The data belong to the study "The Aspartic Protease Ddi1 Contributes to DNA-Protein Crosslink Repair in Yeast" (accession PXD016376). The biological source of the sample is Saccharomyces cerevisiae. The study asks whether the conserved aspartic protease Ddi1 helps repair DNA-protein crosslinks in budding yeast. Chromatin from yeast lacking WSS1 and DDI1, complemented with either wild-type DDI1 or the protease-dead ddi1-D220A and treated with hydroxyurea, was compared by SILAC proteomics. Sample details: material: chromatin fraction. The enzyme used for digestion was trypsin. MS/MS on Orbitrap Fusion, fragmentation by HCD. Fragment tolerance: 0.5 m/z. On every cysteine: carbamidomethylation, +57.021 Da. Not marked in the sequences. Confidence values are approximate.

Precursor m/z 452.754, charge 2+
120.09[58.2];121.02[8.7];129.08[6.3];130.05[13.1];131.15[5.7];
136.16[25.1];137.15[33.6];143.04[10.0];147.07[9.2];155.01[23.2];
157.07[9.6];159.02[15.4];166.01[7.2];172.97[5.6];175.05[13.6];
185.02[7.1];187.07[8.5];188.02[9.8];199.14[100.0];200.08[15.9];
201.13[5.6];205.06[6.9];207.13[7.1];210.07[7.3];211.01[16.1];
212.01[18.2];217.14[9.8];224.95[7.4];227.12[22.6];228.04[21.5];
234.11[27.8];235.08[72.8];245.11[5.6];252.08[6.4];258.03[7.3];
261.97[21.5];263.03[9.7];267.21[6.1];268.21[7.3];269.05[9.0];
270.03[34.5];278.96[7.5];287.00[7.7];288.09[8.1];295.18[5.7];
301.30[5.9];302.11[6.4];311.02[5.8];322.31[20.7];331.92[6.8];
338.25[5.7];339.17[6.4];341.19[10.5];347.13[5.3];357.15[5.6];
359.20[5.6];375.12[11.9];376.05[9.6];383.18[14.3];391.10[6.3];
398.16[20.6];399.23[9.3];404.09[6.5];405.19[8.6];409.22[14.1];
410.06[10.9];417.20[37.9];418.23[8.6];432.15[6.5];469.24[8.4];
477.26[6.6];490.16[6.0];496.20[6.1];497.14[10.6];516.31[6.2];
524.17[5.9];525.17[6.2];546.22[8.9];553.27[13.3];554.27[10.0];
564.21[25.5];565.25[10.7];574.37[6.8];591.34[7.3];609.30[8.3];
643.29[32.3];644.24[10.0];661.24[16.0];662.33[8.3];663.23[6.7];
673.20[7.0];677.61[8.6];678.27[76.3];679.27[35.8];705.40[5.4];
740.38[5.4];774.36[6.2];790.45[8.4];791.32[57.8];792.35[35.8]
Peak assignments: y1 +K(+8) 155.01, y2 +D 270.03, y3 +F 417.20, y4 +F 564.21, y5 +N 678.27, y6 +L 791.32, b2 +IL 227.12, b3 +N 341.19, y2-H2O 252.08, y4-H2O 546.22, y5-NH3 661.24, y6-NH3 774.36, a2 199.14, imm. F 120.09, y3 isotope 418.23, y4 isotope 565.25, y5-NH3 isotope 662.33, y5 isotope 679.27, y6 isotope 792.35
Best match: ILNFFDK(+8)
ID confidence: 0.99
Modified residues: a heavy SILAC label on K7
Chemical formula: C38[13C]6H65N7[15N]2O11
Monoisotopic mass: 903.4946 Da
Protein: Nucleoporin NUP53 (NUP53, Q03790)
Neutral mass: 903.493 Da
Order taken from the database: none